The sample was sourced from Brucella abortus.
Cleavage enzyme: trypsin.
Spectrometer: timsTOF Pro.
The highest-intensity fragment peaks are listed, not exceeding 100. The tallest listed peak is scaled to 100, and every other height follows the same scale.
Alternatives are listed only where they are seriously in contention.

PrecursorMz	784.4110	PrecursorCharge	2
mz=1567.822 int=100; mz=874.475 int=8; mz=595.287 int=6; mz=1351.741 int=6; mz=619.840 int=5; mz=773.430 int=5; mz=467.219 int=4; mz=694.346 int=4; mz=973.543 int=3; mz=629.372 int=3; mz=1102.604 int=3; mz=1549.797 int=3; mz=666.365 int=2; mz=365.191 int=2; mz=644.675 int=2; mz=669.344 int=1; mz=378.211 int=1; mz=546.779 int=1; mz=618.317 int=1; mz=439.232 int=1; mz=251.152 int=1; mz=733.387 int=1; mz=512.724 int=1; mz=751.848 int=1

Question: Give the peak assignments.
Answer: 629.372 (y6); 773.430 (y8 +GS); 874.475 (y9 +T); 973.543 (y10 +V); 619.840 (y12 2+ +HQ); 1351.741 (y13 +I); 467.219 (b4); 595.287 (b5 +Q); 694.346 (b6 +V); 378.211 (y8-H2O 2+); 439.232 (a4); 1567.822 (precursor); 365.191 (int(HQV))

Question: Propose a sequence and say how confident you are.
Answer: SEIHQVTGSQIAAAR
Confidence in the match: 0.99
Alternatives: nothing close

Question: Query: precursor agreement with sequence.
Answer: Calculation gives m/z 784.4130, hence an error of -2.5 ppm.

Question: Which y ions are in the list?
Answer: y6, y8, y9, y10, y12 and y13.

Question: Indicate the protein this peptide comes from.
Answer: HTH cro/C1-type domain-containing protein (BruAb1_0291, Q57F90), residues 2 to 16.